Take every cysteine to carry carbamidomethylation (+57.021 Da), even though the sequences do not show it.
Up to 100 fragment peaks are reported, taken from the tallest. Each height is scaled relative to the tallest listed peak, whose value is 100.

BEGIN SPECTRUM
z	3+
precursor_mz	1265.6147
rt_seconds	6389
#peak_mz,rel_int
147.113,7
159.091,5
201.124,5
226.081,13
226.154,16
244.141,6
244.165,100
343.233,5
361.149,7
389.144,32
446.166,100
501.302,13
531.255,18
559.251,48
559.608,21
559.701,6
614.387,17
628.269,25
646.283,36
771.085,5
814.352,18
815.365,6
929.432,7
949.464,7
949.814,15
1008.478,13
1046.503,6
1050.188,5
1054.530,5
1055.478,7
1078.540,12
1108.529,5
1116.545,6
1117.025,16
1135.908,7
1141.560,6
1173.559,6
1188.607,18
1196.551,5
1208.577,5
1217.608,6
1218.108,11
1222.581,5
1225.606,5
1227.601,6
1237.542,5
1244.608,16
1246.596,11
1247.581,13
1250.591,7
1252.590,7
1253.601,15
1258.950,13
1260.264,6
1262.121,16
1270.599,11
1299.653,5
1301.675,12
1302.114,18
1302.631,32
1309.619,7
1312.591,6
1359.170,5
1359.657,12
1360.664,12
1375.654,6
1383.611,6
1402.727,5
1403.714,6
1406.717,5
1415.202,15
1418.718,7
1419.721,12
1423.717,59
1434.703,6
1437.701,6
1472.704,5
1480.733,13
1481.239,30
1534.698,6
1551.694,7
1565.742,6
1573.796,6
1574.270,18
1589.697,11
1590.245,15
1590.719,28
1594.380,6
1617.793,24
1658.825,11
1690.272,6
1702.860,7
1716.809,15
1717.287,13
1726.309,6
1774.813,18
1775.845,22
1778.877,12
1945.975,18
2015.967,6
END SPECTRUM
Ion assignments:
  244.165 y2
  1423.717 y26^2
  1481.239 y27^2 isotope
  1188.607 y10
  614.387 y6
  226.154 y2-H2O
  1415.202 y26-NH3^2
  1480.733 y27^2
  1247.581 b23^2
  501.302 y5
  1301.675 y11
  1218.108 y22^2
  147.113 y1
  159.091 W immonium
  1402.727 y12
  343.233 y3
First choice: (ac)-EGYGLSWNPNLSGHLLSASDDHTICLWDISAVPK
P(correct): 90%
Elemental formula: C169H252N44O54S | Mass error: +4.6 ppm | Explained intensity: 25% | Protein: Histone-binding protein RBBP4 (RBBP4, Q09028) | Precursor neutral mass: 3793.822 Da | Order taken from the database: E1-W7, P9-S12, G13-H22, C25-D28, S30-A31

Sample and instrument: Derived from Homo sapiens. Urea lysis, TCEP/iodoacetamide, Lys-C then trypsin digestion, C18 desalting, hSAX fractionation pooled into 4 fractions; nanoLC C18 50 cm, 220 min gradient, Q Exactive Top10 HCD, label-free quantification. The sample: strain: NB4; material: cells; medium: RPMI-1640; method: label-free nanoLC-MS/MS, Q Exactive, Top10 HCD. The sample was digested using trypsin. Ions fragmented via HCD.